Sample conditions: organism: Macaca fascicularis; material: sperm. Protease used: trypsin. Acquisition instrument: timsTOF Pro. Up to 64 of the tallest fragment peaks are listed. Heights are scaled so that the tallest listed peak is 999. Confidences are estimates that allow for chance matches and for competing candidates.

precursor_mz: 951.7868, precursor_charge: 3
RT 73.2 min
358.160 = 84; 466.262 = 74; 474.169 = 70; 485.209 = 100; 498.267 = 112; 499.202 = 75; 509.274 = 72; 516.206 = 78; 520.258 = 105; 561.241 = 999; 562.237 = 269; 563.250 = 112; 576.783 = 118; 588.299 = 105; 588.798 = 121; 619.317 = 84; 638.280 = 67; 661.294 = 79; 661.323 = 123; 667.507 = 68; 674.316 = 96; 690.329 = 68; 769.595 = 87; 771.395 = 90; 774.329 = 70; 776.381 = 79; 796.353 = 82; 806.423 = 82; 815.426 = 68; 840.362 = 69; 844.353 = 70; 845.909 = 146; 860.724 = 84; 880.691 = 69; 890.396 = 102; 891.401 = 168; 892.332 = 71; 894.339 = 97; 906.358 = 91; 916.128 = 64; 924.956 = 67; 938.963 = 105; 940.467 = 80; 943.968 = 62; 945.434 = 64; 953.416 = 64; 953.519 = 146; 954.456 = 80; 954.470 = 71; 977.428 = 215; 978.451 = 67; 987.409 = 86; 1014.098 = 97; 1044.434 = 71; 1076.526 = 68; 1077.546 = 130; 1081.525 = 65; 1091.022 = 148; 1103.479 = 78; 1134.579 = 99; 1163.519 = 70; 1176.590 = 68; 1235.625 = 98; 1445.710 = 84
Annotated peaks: 561.24 (y4) | 977.43 (y8) | 498.27 (b5-H2O) | 890.40 (y7) | 674.32 (y5) | 1445.71 (b15-H2O) | 796.35 (y14(2+)) | 1163.52 (y9) | 1076.53 (b10) | 945.43 (b9-H2O)
Rank 1: LFGPTSSLC(+57.02)LVSGSGVQWSDTLPEC(+57.02)R
ID confidence: fairly high
Alternatives: none
Chemical formula: C123H193N33O41S2
Calculated mass: 2852.3473 Da
Backbone bonds with an ion: 7 of 25
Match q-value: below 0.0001
Precursor neutral mass: 2852.339 Da
Residues whose order the peaks leave open: L1-L10, V11-S12, G13-Q17, D20-T21, P23-R26